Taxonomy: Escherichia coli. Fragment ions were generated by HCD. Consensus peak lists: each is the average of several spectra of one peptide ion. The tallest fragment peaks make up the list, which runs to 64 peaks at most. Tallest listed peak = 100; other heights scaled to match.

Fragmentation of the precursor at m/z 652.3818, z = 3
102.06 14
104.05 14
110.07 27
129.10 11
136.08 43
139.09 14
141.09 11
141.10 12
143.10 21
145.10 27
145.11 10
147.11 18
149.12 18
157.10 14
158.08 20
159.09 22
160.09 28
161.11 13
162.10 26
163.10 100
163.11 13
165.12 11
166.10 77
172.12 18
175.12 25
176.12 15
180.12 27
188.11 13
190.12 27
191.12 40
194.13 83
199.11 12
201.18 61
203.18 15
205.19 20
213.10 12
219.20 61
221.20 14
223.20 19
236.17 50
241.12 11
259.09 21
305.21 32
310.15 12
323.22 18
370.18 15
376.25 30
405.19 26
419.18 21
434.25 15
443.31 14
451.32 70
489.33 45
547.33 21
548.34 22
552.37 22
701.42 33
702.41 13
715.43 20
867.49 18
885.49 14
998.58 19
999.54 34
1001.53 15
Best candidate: (itraq8)-ALPDPSLLEYTK(itraq8)
Estimated confidence: 99%
Chemical formula: C76[13C]14H147N19[15N]2O26
Backbone bonds with an ion: 8 of 11
Taxon: Escherichia coli
Peak labels: 451.32 (y1), 489.33 (b2), 136.08 (imm(Y)), 701.42 (b4), 305.21 (whole tag), 376.25 (b1), 552.37 (y2), 715.43 (y3), 998.58 (b7), 867.49 (b6-18), 102.06 (imm(E)), 885.49 (b6)